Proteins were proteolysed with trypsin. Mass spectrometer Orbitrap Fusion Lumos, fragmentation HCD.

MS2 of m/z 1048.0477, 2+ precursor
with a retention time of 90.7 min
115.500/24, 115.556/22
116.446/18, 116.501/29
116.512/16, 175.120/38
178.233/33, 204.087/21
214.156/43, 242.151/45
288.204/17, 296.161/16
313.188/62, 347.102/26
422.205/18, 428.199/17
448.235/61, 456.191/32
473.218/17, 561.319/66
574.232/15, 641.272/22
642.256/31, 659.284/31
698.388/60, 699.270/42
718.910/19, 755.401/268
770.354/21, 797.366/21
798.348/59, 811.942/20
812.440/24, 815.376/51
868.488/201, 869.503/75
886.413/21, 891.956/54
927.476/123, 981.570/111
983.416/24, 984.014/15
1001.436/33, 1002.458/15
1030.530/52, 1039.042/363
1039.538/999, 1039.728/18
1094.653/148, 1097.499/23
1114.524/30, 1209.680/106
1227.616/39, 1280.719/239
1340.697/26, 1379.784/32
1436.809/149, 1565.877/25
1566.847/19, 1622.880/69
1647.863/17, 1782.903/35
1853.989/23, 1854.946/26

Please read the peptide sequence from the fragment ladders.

The precursor ion (m/z 1048.0477, charge 2+) has a neutral mass of 2094.081 Da.

The y-ion series, read from the C-terminus, with a start of 19.018 (water plus a proton):
y1 175.120: +156.102 = R
y2 288.204: +113.084 = L/I
y3 448.235: +160.031 = C(+57.02)
y4 561.319: +113.084 = L/I
y6 755.401: +194.082 = possibly G + H
y7 868.488: +113.087 = L/I
y8 981.570: +113.082 = L/I
y9 1094.653: +113.083 = L/I
y10 1209.680: +115.027 = D
y11 1280.719: +71.039 = A
y12 1379.784: +99.065 = V
y13 1436.809: +57.025 = G
y(n) 1622.880: +186.071 = possibly W, or A + D, or E + G
y(n) 1782.903: +160.023 = C(+57.02)
MH+ - last y ion: 312.19 = maybe R + R

b ions read from the N-terminal end; the starting point is a proton (1.007):
b2 242.151: +241.144 = possibly L/I + Q
b3 313.188: +71.037 = A
b4 473.218: +160.030 = C(+57.02)
b(n) 659.284: +186.066 = possibly W, or A + D, or E + G
b(n) 815.376: +156.092 = possibly R, or G + V
b(n) 886.413: +71.037 = A
b(n) 1001.436: +115.023 = D
b(n) 1114.524: +113.088 = L/I
b(n) 1227.616: +113.092 = L/I
b(n) 1340.697: +113.081 = L/I
b(n) 1647.863: +307.166 = an unassigned stretch
Delta (MH+ - H2O - last b): 429.21 = an unassigned stretch

So far the sequence reads [241.144 Da]AC(+57.02)[186.066 Da]GVADLLL[194.082 Da]LC(+57.02)LR, with masses in place of the unread parts. L stands for leucine or isoleucine, which have the same mass.

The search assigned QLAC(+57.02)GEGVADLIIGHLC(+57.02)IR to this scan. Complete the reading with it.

241.144 Da is QL, whose residues add up to 241.143.
186.066 Da is GE, whose residues add up to 186.064.
194.082 Da is GH, whose residues add up to 194.080.
The peptide's calculated mass is 2094.071 Da.

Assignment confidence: 0.99
Ions assigned:
p-NH3++: 1039.538
p-H2O++: 1039.042
y6: 755.401
y11: 1280.719
y7: 868.488
y13: 1436.809
y9: 1094.653
y17++: 927.476
y8: 981.570
y10: 1209.680
y15: 1622.880
y4: 561.319
b3: 313.188
y3: 448.235
b8-NH3: 798.348
y16++: 891.956
b8: 815.376
b2: 242.151
a2: 214.156
b12: 1227.616
y1: 175.120
y16: 1782.903
b10: 1001.436
y12: 1379.784
b4-NH3: 456.191
b6-NH3: 642.256
b6: 659.284
b11: 1114.524
b13: 1340.697
int(C(+57.02)GE): 347.102
y15++ iso1: 812.440
b11-NH3: 1097.499
b6-H2O: 641.272
b8-H2O: 797.366
b9: 886.413
y15++: 811.942
y13++: 718.910
b16: 1647.863
y2: 288.204
b4: 473.218
b3-NH3: 296.161
y18++: 984.014